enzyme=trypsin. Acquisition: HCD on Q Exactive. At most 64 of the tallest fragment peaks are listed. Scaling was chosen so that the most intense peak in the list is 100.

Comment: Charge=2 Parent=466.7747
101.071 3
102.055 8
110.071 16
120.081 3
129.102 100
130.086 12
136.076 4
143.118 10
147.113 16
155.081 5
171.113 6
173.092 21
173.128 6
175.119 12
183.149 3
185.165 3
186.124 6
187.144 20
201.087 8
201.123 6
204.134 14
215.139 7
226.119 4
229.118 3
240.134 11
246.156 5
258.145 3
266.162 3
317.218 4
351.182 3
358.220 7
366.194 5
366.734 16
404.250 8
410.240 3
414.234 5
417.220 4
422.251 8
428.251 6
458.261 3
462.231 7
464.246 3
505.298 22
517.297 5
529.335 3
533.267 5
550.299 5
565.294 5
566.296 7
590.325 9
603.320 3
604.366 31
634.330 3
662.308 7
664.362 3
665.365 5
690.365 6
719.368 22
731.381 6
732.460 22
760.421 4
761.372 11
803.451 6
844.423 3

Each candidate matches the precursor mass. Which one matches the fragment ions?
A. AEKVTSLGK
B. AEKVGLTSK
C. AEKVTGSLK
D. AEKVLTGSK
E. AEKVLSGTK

The answer is A. How many b and y ions does each candidate match? 10 for A, 7 for B, 8 for C, 7 for D and 7 for E.

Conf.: confident
Assigned peaks: 129.102 is y1-H2O, 604.366 is y6, 732.460 is y7, 505.298 is y5, 173.092 is a2, 147.113 is y1, 366.734 is y7²⁺, 204.134 is y2, 130.086 is y1-NH3, 240.134 is internal SLG-H2O, 201.087 is b2, 422.251 is y8-H2O²⁺, 404.250 is y4, 102.055 is imm. E, 358.220 is y7-NH3²⁺, 428.251 is b4, 186.124 is y2-H2O, 317.218 is y3, 410.240 is b4-H2O, 458.261 is p-NH3²⁺, 258.145 is internal SLG